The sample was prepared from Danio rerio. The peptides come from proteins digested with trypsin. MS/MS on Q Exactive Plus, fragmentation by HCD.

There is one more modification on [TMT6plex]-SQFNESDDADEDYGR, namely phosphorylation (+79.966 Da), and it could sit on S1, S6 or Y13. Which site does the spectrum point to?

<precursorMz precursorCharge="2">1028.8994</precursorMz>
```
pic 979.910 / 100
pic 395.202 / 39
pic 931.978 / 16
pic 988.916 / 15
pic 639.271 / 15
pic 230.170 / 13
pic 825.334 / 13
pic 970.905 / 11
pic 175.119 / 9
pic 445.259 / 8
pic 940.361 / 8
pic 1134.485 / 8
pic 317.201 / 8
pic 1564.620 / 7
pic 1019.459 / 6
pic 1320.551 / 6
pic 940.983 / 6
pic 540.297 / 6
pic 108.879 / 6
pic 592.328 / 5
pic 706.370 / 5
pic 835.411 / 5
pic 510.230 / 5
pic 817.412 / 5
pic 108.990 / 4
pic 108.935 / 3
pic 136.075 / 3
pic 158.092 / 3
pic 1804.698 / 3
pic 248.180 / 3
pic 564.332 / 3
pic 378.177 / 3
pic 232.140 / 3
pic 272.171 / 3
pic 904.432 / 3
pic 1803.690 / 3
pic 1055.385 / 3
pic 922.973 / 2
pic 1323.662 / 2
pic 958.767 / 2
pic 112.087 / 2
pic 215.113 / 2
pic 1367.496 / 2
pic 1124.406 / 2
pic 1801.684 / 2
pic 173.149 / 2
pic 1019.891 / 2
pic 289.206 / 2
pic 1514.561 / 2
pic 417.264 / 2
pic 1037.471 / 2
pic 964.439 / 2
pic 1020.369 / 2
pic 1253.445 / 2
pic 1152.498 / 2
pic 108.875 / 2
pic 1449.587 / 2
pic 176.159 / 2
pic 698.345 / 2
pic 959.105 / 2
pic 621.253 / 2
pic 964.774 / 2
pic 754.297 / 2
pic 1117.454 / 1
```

S6 is the modified position, so the peptide reads [TMT6plex]-SQFNES[Phospho]DDADEDYGR. When tested against b1 at 317.201, b2 at 445.259 and b3 at 592.328, the placement at S6 holds and the placement at S1 does not. Supporting ion data: y3 at 395.202, y5 at 639.271 and y7 at 825.334. Fit: S6, not Y13.

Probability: 99%
Peaks accounted for:
112.09 R-NH3 immonium
136.08 Y immonium
158.09 y1-NH3
175.12 y1
215.11 y2-NH3
230.17 intact tag
232.14 y2
289.21 a1
317.20 b1
378.18 y3-NH3
395.20 y3
417.26 a2
445.26 b2
510.23 y4
564.33 a3
592.33 b3
639.27 y5
706.37 b4
754.30 y6
825.33 y7
835.41 b5
904.43 b6-H3PO4
940.36 y8
979.91 precursor-H3PO4^2
1019.46 b7-H3PO4
1019.89 precursor-H2O^2
1055.39 y9
1124.41 y10-H3PO4
1134.49 b8-H3PO4
1253.45 y11-H3PO4
1320.55 b10-H3PO4
1367.50 y12-H3PO4
1449.59 b11-H3PO4
1514.56 y13-H3PO4
1564.62 b12-H3PO4